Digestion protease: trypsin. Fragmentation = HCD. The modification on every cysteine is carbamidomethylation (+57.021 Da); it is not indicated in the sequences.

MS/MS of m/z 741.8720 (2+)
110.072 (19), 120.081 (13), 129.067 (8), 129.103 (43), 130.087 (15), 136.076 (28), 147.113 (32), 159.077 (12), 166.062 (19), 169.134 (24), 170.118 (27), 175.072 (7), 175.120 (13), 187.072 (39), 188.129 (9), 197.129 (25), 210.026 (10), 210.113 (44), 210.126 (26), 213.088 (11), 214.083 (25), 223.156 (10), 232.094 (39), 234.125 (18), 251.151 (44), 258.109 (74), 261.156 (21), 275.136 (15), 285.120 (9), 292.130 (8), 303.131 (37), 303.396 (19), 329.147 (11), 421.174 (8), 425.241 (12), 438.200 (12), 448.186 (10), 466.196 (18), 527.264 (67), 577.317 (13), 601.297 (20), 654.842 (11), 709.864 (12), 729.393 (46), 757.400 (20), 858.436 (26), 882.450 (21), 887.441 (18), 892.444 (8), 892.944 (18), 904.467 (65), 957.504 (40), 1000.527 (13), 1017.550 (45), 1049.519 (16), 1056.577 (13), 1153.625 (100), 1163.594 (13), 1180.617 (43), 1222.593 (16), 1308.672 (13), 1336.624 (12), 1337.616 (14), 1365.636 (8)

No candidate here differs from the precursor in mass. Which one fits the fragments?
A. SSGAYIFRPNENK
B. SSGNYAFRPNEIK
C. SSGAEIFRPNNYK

Final answer: A, SSGAYIFRPNENK. Matched b and y ions stand at 16 for A, 6 for B and 8 for C.

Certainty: almost certain
Fragment matches:
immonium F	120.081
y1-H2O	129.103
y1-NH3	130.087
immonium Y	136.076
y1	147.113
b2	175.072
b3-H2O	214.083
b3	232.094
y2	261.156
a4	275.136
b4-H2O	285.120
internal-GAY	292.130
b4	303.131
a5	438.200
b5-H2O	448.186
b5	466.196
y5	601.297
y11^2	654.842
y6	757.400
b8	882.450
y7-NH3	887.441
y7	904.467
y8-NH3	1000.527
y8	1017.550
y9-NH3	1163.594
y9	1180.617
b11	1222.593
y11	1308.672
b12	1336.624